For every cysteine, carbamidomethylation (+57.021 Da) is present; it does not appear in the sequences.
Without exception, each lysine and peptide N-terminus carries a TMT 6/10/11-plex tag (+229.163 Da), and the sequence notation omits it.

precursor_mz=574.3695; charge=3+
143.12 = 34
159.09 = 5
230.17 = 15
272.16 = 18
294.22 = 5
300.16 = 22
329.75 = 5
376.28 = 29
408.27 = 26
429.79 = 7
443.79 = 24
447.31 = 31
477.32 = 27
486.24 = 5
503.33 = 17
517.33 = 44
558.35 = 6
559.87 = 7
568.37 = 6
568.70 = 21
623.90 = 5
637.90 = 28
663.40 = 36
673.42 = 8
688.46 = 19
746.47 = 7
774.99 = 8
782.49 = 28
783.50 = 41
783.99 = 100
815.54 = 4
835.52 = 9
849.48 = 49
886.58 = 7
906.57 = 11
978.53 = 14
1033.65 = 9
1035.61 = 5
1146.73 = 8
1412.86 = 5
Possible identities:
1. KVEAFLQAK | confident
PTMs: only the fixed ones; Precursor mass error: +0.6 ppm; Intensity explained: 45%; Backbone bonds with an ion: 8 of 8; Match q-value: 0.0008; Taxon: Chlamydomonas reinhardtii; Residues whose order the peaks leave open: none
Peak annotations: 376.28 y1+, 447.31 y2+, 688.46 y4+, 835.52 y5+, 906.57 y6+, 1035.61 y7+, 294.22 b1++, 815.54 b3+, 408.27 b3++, 886.58 b4+, 443.79 b4++, 1033.65 b5+, 517.33 b5++, 1146.73 b6+, 637.90 b7++, 673.42 b8++, 558.35 y3-NH3+, 568.37 prec-H2O+++, 568.70 prec-NH3+++, 300.16 int VEA, 230.17 whole tag

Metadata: Origin (species): Chlamydomonas reinhardtii. Experimental condition: material: extracellular vesicles from culture medium. Digestion of the proteins employed trypsin. For these measurements the instrument was Orbitrap Fusion and fragmentation was done by HCD.